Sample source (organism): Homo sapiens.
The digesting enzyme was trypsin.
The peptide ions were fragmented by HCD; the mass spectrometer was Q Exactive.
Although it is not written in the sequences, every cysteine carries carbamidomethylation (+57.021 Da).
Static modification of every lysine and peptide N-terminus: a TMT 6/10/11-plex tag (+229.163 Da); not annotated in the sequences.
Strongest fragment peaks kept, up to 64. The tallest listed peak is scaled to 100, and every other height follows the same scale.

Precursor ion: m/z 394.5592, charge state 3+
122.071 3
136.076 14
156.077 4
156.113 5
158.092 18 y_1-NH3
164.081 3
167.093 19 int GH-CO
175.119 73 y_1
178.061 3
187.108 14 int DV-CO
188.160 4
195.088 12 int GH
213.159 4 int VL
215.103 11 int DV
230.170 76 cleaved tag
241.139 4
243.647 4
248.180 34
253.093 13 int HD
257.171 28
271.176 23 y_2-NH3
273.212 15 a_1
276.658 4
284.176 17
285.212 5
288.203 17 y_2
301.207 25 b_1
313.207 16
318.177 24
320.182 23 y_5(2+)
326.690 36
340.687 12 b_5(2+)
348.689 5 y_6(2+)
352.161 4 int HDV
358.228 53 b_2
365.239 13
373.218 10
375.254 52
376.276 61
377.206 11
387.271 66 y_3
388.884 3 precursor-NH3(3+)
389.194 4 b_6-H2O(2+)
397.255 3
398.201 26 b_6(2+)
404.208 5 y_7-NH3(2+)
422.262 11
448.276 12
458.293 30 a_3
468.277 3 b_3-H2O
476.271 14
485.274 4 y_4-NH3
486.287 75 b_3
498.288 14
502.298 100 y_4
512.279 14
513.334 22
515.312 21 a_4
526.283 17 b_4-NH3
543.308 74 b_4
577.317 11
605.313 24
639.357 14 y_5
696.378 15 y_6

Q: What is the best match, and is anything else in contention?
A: AGQGHDVLR (confidence 0.99)

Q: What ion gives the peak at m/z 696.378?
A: The ion y_6 accounts for m/z 696.378: the last 6 residues (GHDVLR), charge 1+.